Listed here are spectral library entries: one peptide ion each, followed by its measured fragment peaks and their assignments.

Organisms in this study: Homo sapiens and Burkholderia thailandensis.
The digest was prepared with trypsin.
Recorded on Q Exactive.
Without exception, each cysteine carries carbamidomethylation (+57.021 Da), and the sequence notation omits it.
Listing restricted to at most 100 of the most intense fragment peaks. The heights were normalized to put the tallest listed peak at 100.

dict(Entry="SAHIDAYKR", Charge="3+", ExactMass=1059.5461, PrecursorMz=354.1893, peaks=[
    (101.072,5),
    (102.056,7),
    (103.054,4),
    (110.072,100,"imm H"),
    (112.087,4,"imm R-NH3"),
    (113.072,3),
    (116.072,3),
    (120.081,83),
    (129.103,35),
    (129.111,3),
    (130.087,7),
    (131.082,76,"a2"),
    (136.076,69,"imm Y"),
    (136.086,4),
    (138.067,8),
    (143.598,5,"y2-NH3 2+"),
    (147.113,11),
    (155.082,4),
    (158.093,5,"y1-NH3"),
    (159.076,16,"b2"),
    (173.092,9),
    (175.119,52,"y1"),
    (178.135,5),
    (181.109,5,"internal AH-CO"),
    (186.092,3),
    (187.072,3,"internal DA"),
    (187.108,12),
    (192.078,7),
    (202.108,5),
    (206.130,3),
    (207.113,9),
    (209.104,23,"internal AH"),
    (223.155,36,"internal HI-CO"),
    (226.156,5),
    (229.119,6,"internal ID"),
    (230.151,4),
    (231.113,5),
    (233.642,17,"y3 2+"),
    (244.166,14),
    (249.123,12),
    (250.167,3),
    (251.151,19,"internal HI"),
    (266.149,3),
    (269.161,45,"y4 2+"),
    (277.117,3),
    (278.125,13,"b3-H2O"),
    (286.187,9,"y2-NH3"),
    (292.167,4,"internal YK"),
    (292.703,6),
    (295.496,4),
    (296.134,20,"b3"),
    (301.500,55,"y7 3+"),
    (301.834,58,"y7 3+ isotope"),
    (303.214,48,"y2"),
    (304.163,4),
    (305.668,9),
    (311.676,3),
    (313.192,3),
    (313.500,3),
    (322.187,4,"internal AHI"),
    (322.707,3),
    (324.972,4),
    (325.180,14,"y8 3+"),
    (325.513,16,"y8 3+ isotope"),
    (326.675,5,"y5 2+"),
    (345.664,4),
    (348.164,9),
    (348.519,3),
    (356.193,4),
    (366.178,21,"internal HID"),
    (383.216,19,"y6 2+"),
    (391.711,5),
    (406.694,3),
    (409.219,4,"b4"),
    (433.201,3),
    (437.214,13,"internal AHID"),
    (442.744,3,"y7-H2O 2+"),
    (443.237,3,"y7-NH3 2+"),
    (447.227,4),
    (447.732,6),
    (449.250,3,"y3-NH3"),
    (451.746,44,"y7 2+"),
    (456.233,3),
    (466.276,29,"y3"),
    (473.273,8),
    (487.263,4,"y8 2+"),
    (487.765,9),
    (506.234,4,"b5-H2O"),
    (511.345,3),
    (524.247,16,"b5"),
    (537.314,27,"y4"),
    (539.254,3),
    (595.285,5,"b6"),
    (610.332,3),
    (611.344,3),
    (635.316,3,"y5-NH3"),
    (642.326,4),
    (650.291,3),
    (652.342,51,"y5"),
    (765.426,25,"y6")
])
Confidence in the match: very strong